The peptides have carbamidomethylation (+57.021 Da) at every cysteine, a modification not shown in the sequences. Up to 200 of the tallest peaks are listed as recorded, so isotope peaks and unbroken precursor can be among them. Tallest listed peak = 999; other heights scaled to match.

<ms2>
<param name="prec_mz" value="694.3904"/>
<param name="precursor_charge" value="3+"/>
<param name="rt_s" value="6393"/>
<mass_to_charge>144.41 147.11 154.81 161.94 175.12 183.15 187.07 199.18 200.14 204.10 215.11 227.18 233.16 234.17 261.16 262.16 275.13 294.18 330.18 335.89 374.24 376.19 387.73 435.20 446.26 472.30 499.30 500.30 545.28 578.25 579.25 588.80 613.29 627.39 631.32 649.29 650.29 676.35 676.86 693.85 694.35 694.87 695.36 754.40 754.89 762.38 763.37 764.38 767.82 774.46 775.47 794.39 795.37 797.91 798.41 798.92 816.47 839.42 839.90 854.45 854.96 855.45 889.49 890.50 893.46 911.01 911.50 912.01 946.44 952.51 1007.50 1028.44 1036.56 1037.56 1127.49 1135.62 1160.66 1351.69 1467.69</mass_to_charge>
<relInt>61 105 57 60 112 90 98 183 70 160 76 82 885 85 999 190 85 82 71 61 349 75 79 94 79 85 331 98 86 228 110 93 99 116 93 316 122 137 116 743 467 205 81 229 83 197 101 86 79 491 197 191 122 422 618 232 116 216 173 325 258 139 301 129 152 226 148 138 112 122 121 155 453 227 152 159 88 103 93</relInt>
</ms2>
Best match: IFLISGVSEVFN(deam)FKPQVR
Conf.: almost certain, 99%
Modifications: deamidation on N12
Elemental formula: C99H153N23O26
Calculated monoisotopic mass: 2080.1357 Da
Share of listed intensity explained: 56%
Cleavages seen: 12 of 17
Taxon: Saccharomyces cerevisiae
Order not shown by the fragments: I1-F2, G6-V7, S8-E9, P15-V17
Peak annotations:
mz,ion
175.12,y1
199.18,internal LI-CO
227.18,internal LI
233.16,a2
234.17,a2 isotope
261.16,b2
262.16,b2 isotope
374.24,b3
387.73,y6²⁺
499.30,y4
627.39,y5
676.35,y11²⁺
676.86,y11²⁺ isotope
754.40,y13²⁺
754.89,y13²⁺ isotope
774.46,y6
775.47,y6 isotope
797.91,y14²⁺
798.41,y14²⁺ isotope
798.92,y14²⁺ 2nd isotope
854.45,y15²⁺
854.96,y15²⁺ isotope
889.49,y7
890.50,y7 isotope
911.01,y16²⁺
911.50,y16²⁺ isotope
912.01,y16²⁺ 2nd isotope
1036.56,y8
1037.56,y8 isotope
1135.62,y9
1351.69,y11

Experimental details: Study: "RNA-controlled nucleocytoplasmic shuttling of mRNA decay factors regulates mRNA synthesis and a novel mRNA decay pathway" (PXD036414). Species of origin: Saccharomyces cerevisiae. Sample conditions: treatment: anti-FLAG pull-down (bait Xrn1-FLAG); extract: SDS-PAGE in-gel tryptic digest. For digestion, trypsin was used. The peptide ions were fragmented by HCD; the mass spectrometer was Q Exactive.